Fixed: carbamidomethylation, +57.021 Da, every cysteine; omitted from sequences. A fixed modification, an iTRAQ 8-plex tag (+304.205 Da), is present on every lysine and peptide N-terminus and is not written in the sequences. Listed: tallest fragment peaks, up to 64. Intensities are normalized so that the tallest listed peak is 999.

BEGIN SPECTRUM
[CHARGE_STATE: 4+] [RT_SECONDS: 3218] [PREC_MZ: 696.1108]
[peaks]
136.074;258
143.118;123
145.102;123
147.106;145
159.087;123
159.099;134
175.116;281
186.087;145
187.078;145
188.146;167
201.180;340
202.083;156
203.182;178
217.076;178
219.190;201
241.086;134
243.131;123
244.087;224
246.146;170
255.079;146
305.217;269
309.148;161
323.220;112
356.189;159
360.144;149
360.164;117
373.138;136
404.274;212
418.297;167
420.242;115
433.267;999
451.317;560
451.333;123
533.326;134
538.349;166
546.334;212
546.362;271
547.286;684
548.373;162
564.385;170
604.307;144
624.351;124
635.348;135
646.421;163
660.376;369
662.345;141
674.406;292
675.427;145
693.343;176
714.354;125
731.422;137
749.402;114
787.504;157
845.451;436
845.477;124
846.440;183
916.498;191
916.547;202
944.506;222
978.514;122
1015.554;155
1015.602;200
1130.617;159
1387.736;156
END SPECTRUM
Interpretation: QLQIEVDQEYSEAVNAIGLSDR
Confidence: 99%
PTMs: only the fixed ones
Molecular formula: C112[13C]7H193N32[15N]O43
Theoretical neutral mass: 2780.4135 Da
Error: +0.2 ppm
Explained intensity: 41%
Cleavages seen: 14 of 21
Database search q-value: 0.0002
Precursor neutral mass: 2780.414 Da
Order not shown by the fragments: Q8-E9, Y10-E12, N15-A16, G18-D21
Fragment matches:
ion	m/z
y1	175.116
y5	547.286
y6	660.376
y8	845.451
y9	944.506
y10	1015.554
b1	433.267
b2	546.362
b3	674.406
b4	787.504
b5	916.547
b6	1015.602
b7	1130.617
b9	1387.736
y3-NH3	360.144
a3	646.421
int(DQE)	373.138
immonium Y	136.074

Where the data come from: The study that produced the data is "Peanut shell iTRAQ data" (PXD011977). Sample from Arachis hypogaea. Conditions of this sample: run type: fraction series; material: shell; extract: high-pH reversed-phase peptide fraction; itraq channels: mixed treatment conditions. The sample was digested using trypsin. Mass spectrometer: TripleTOF 5600.